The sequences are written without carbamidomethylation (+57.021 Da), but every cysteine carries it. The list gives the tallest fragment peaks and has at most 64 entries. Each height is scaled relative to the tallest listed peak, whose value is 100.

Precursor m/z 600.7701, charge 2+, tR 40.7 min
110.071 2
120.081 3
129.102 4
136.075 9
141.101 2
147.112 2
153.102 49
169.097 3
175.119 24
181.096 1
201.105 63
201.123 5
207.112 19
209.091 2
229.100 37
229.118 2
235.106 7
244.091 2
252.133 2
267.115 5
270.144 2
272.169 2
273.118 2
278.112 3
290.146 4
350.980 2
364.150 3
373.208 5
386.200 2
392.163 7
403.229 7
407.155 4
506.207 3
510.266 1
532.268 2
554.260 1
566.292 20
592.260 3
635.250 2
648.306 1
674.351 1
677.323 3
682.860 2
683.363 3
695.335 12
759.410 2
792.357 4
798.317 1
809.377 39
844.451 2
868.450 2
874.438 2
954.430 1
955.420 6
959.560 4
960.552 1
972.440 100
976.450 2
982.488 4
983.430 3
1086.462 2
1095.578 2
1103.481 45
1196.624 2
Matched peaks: 175.119 [y1], 290.146 [y2], 403.229 [y3], 566.292 [y4], 695.335 [y5], 809.377 [y6], 972.440 [y7], 1103.481 [y8], 229.100 [b2], 392.163 [b3], 506.207 [b4], 635.250 [b5], 798.317 [b6], 273.118 [y2-NH3], 386.200 [y3-NH3], 677.323 [y5-H2O], 792.357 [y6-NH3], 954.430 [y7-H2O], 955.420 [y7-NH3], 1086.462 [y8-NH3], 201.105 [a2], 592.260 [precursor-NH3²⁺], 201.123 [int. LD-CO], 229.118 [int. LD], 244.091 [int. NE], 278.112 [int. YN], 407.155 [int. YNE], 136.075 [imm Y]
Likeliest peptide: PMYNEYLDR
Confidence in the match: 99%
Chemical formula: C53H77N13O17S; Theoretical neutral mass: 1199.5281 Da; Share of listed intensity explained: 73%; Backbone bonds with an ion: 8 of 8; Order not fixed by the main ion series: none

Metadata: The biological source of the sample is Homo sapiens. Tandem mass spectra were obtained by HCD.